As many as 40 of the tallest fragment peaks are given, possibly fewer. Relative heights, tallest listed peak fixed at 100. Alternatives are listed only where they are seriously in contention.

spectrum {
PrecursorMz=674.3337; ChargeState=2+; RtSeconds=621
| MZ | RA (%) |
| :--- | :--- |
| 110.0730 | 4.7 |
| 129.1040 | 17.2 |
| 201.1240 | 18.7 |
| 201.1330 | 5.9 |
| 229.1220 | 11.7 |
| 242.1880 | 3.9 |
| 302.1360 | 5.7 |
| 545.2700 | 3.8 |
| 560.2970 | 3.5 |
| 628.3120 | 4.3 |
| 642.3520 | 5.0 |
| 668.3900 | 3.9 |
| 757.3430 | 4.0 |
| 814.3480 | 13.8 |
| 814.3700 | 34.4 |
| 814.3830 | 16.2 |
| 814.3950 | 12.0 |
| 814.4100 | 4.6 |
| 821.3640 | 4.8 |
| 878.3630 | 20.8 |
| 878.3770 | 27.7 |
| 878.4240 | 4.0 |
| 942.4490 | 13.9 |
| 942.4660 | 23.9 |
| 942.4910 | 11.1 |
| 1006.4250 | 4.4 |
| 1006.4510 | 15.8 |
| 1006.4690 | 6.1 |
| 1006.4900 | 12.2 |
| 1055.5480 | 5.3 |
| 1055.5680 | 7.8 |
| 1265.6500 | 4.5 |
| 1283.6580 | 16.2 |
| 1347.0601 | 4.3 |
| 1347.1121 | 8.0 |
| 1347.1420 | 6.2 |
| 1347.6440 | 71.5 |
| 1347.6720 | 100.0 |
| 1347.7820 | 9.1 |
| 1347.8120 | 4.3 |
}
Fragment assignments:
  302.14 y3
  545.27 y5
  878.36 y8
  1006.47 y9
  229.12 b2
  628.31 y6-CH4SO
  814.37 y8-CH4SO
  942.47 y9-CH4SO
  1055.55 y10-CH4SO
  201.12 a2
  1347.67 prec
Call: DIIKGEM[Oxidation]SRPGE
ID confidence: fairly high, 90%
Modified residues: oxidation on M7
Molecular formula: C55H94N16O21S
Precursor error: +2.1 ppm
Explained intensity: 42%
Backbone bonds with an ion: 5 of 11

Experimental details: The sample analysed here came from Homo sapiens. Sample conditions: run type: fraction series; strain: IHW09100; material: HLA-homozygous B lymphoblastoid cells; medium: RPMI with 15% fetal bovine serum and sodium pyruvate; extract: HLA-DQ-bound peptides (SPVL3 antibody affinity eluate); fraction: RP-HPLC fraction 18. Note that the peptides were measured with no protease digestion. Instrument: TripleTOF 5600.